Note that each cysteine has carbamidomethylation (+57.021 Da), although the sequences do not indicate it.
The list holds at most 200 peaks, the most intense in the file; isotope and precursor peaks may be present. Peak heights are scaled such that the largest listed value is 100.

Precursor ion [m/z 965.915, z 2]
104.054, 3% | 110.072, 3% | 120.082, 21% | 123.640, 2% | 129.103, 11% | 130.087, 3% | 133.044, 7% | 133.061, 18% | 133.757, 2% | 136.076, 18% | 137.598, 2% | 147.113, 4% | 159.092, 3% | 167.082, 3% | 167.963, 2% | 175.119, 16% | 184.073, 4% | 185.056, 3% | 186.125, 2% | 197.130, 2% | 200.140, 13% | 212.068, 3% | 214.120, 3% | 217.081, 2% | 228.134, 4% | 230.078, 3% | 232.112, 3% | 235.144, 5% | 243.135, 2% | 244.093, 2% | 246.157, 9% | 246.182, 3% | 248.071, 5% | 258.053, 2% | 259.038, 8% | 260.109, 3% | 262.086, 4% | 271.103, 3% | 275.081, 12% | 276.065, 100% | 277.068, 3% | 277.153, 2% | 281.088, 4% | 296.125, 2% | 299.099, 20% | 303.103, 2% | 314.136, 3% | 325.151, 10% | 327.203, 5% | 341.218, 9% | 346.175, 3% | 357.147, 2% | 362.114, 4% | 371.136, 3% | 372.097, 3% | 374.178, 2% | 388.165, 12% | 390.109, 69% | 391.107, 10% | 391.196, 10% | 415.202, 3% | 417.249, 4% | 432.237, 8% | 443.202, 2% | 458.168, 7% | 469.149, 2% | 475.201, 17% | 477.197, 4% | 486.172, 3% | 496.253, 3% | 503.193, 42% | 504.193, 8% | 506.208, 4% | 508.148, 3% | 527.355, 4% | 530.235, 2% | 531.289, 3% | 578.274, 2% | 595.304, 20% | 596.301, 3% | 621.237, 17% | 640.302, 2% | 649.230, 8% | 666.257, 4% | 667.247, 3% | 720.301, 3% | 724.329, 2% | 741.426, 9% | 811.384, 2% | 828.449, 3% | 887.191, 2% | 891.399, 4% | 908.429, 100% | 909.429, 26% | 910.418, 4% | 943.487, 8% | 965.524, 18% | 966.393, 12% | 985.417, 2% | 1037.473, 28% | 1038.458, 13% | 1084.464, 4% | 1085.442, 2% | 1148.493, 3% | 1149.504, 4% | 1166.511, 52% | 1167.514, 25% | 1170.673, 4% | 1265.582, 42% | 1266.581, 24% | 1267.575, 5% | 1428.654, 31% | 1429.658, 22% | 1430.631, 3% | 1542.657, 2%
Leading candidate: DCNLYVEEPSEYWAR
Estimated probability: 99%
Alternative assignments: none
PTMs: only the fixed ones
Molecular formula: C85H119N21O29S
Calculated mass: 1929.8203 Da
Intensity explained: 68%
Backbone bonds with an ion: 11 of 14
Protein match: Ecp2 effector protein domain-containing protein (NCU06912, Q7S3E1)
Residues: 158-172
Species: Neurospora crassa
Annotation:
276.065: b2+
908.429: y7+
390.109: b3+
1166.511: y9+
1265.582: y10+
503.193: b4+
1428.654: y11+
1037.473: y8+
909.429: y7+ isotope
1167.514: y9+ isotope
1266.581: y10+ isotope
1429.658: y11+ isotope
595.304: y4+
136.076: Imm-Y
475.201: a4+
175.119: y1+
200.140: internal NL-CO
388.165: internal CNL
275.081: internal CN
391.196: internal NLY
246.157: y2+
649.230: b5-NH3+
504.193: b4+ isotope
432.237: y3+
133.044: Imm-C(cam)
248.071: a2+
1267.575: y10+ 2nd isotope
362.114: a3+
891.399: y7-NH3+
477.197: internal PSEY
666.257: b5+
228.134: internal NL
277.068: b2+ isotope
372.097: b3-H2O+
486.172: b4-NH3+
314.136: internal EPS
159.092: Imm-W
578.274: y4-NH3+
296.125: internal EPS-H2O
277.153: internal LY
217.081: internal SE
258.053: b2-H2O+

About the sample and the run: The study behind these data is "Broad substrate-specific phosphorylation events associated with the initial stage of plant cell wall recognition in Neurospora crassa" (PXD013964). Origin (species): Neurospora crassa. Sample details: strain: FGSC 2489; genotype: wild type; medium: Vogel's salts, pre-grown on 2% sucrose; treatment: cellobiose; dose: 0.5%; time: 2 minute. The peptides result from digestion with trypsin. Which instrument? Q Exactive.